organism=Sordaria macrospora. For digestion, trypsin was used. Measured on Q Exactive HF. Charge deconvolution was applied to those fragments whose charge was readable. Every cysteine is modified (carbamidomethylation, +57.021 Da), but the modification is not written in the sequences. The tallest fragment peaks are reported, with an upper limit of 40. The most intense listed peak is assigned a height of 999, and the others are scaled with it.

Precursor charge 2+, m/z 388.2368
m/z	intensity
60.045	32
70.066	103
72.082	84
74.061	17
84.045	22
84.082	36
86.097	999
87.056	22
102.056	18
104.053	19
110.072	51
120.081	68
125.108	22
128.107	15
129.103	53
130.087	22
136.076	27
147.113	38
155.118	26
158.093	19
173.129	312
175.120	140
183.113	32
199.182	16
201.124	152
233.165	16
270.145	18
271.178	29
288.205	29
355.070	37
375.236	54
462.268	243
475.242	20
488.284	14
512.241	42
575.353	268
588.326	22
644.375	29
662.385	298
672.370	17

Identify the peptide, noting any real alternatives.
{"LSLSSIR": 0.99}

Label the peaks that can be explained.
175.120 y_1+ +R; 288.205 y_2+ +I; 375.236 y_3+ +S; 462.268 y_4+ +S; 575.353 y_5+ +L; 662.385 y_6+ +S; 201.124 b_2+ +LS; 158.093 y_1-NH3+; 271.178 y_2-NH3+; 644.375 y_6-H2O+; 183.113 b_2-H2O+; 173.129 a_2+; 60.045 Imm-S; 86.097 Imm-L/I

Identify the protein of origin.
Probable endonuclease LCL3 (SMACR_05033, A0A8S9A2R0), residues 343 to 349.

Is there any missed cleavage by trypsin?
No, none.

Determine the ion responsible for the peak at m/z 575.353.
Peak m/z 575.353 -> y_5+: the last 5 residues (LSSIR), charge 1+.

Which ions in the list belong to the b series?
b2.